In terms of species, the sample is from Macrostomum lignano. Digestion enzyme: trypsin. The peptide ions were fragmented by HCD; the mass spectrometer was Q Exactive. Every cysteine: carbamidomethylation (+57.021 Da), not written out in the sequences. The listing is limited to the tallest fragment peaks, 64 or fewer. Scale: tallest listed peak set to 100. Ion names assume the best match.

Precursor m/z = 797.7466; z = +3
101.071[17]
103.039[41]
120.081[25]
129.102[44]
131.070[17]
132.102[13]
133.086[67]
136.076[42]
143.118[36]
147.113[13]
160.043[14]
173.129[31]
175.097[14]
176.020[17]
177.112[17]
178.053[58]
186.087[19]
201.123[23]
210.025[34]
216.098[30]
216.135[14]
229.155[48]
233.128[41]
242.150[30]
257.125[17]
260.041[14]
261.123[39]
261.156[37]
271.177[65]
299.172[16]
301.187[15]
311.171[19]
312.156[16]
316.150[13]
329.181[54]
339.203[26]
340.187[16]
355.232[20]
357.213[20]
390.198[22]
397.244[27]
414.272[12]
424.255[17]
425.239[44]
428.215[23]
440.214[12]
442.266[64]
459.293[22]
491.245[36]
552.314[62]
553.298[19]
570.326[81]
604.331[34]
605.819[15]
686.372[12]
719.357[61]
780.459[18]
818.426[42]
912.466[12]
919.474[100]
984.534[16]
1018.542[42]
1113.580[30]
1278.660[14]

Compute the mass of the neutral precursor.
Result 2390.218 Da; calc: (m/z − 1.00728) × 3.

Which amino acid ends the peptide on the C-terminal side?
Lysine (K)

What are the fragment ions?
y(1) (147.113), y(3) (261.156), y(4) (390.198), y(5) (491.245), y(6) (604.331), y(7) (719.357), y(8) (818.426), y(9) (919.474), y(10) (1018.542), y(12) (1278.660), b(3) (186.087), b(4) (299.172), b(5) (428.215), b(10) (984.534), b(11) (1113.580), b(12)^2 (605.819), y(1)-18 (129.102), a(2) (101.071), a(4) (271.177), internal TVD (316.150), internal KID (357.213), imm(Y) (136.076)

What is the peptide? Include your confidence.
AGGIELSKIDEPYVTVDLTEGGK
Confidence in the match: 99%
Close rivals: none

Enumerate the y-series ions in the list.
y1, y3, y4, y5, y6, y7, y8, y9, y10 and y12.

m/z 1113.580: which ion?
The signal at m/z 1113.580 is annotated b(11): the first 11 residues (AGGIELSKIDE), charge 1+.